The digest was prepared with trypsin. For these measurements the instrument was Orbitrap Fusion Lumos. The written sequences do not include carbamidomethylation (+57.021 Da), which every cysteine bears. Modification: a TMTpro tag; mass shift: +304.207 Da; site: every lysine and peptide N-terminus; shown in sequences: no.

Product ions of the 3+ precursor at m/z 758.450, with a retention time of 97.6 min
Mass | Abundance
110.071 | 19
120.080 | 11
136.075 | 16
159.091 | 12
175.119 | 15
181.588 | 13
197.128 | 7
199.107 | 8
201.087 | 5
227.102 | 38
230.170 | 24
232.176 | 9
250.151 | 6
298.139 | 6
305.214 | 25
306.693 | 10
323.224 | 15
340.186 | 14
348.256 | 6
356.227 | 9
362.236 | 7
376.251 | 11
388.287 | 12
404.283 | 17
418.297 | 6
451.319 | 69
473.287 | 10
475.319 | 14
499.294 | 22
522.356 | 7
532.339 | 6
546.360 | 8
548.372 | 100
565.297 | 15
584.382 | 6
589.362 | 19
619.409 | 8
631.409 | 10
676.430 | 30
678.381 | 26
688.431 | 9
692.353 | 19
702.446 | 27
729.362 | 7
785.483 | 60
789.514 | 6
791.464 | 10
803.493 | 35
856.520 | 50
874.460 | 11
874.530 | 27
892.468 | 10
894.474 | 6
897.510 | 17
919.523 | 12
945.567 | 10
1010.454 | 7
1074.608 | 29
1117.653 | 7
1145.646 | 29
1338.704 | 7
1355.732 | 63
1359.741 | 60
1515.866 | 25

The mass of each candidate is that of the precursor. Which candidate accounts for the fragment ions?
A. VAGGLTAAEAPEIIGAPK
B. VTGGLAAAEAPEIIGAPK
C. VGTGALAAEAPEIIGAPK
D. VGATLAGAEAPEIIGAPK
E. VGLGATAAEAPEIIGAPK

VAGGLTAAEAPEIIGAPK, option A. For the b and y ions, the match counts are 15 for A, 11 for B, 11 for C, 11 for D and 13 for E.

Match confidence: near certain
Fragment matches:
199.107	int. PE-CO
201.087	int. AE
227.102	int. PE
298.139	int. EAP
305.214	intact tag
340.186	int. PEI
404.283	b1
451.319	y1
475.319	b2
532.339	b3
548.372	y2
589.362	b4
619.409	y3
676.430	y4
702.446	b5
785.483	b6-H2O
789.514	y5
803.493	b6
856.520	b7-H2O
874.530	b7
945.567	b8
1074.608	b9
1117.653	a10
1145.646	b10